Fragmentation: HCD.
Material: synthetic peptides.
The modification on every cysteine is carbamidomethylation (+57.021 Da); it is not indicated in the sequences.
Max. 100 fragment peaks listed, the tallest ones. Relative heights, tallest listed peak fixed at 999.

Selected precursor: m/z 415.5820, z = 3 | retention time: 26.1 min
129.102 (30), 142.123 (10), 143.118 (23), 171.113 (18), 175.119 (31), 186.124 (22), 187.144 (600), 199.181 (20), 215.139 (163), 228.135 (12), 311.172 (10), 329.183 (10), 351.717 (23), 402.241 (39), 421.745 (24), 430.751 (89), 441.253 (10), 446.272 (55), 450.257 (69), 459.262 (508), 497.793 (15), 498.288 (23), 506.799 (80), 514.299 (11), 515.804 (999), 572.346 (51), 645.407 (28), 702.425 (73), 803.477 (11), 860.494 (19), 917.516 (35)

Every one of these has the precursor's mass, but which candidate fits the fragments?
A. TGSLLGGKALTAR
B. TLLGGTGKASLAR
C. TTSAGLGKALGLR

Pick B, TLLGGTGKASLAR.

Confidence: 99%
Ions assigned: 143.12 internal LG-28, 171.11 internal LG, 175.12 y1, 186.12 internal GK, 187.14 a2, 215.14 b2, 228.14 internal LGG, 329.18 internal LGGT, 351.72 y7^2, 402.24 y8^2, 421.75 y9-18^2, 430.75 y9^2, 446.27 y4, 450.26 y10-18^2, 459.26 y10^2, 506.80 y11-18^2, 515.80 y11^2, 572.35 y12^2, 645.41 y6, 702.43 y7, 803.48 y8, 860.49 y9, 917.52 y10